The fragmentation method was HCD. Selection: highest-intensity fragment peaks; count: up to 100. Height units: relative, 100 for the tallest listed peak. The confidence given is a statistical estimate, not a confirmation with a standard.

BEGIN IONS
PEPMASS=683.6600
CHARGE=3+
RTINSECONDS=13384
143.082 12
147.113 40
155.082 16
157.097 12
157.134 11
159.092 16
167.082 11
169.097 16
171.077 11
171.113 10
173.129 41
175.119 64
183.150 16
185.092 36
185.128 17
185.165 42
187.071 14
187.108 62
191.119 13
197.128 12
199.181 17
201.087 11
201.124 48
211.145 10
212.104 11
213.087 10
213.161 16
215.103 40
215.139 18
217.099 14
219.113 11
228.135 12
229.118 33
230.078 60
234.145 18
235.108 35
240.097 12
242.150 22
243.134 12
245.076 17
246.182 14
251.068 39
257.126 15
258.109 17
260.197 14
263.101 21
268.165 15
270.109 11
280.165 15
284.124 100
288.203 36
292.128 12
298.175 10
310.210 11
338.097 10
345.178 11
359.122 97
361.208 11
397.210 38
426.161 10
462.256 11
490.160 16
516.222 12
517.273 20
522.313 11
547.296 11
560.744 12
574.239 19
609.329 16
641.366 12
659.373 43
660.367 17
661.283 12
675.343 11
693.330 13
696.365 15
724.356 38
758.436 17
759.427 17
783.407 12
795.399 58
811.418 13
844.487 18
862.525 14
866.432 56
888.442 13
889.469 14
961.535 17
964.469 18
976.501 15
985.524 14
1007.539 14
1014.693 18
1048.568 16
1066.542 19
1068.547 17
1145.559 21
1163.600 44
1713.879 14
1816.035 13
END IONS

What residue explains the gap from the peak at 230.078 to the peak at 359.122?
Delta = 129.044; match: glutamate (E) (residue mass 129.043).

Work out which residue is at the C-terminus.
Lysine (K).

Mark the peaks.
{"147.113": "y1", "234.145": "y2", "462.256": "y4", "609.329": "y5", "724.356": "y6", "795.399": "y7", "866.432": "y8", "1066.542": "y10", "1163.600": "y11", "696.365": "y13(2+)", "230.078": "b2", "359.122": "b3", "490.160": "b4", "345.178": "y3-H2O", "258.109": "AAD internal", "280.165": "LPS-H2O internal", "284.124": "PAD internal", "298.175": "LPS internal", "397.210": "PADL internal"}

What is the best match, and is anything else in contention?
NDEMPADLPSLAADFVESK
Confidence: 90%

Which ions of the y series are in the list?
y1, y2, y4, y5, y6, y7, y8, y10, y11 and y13.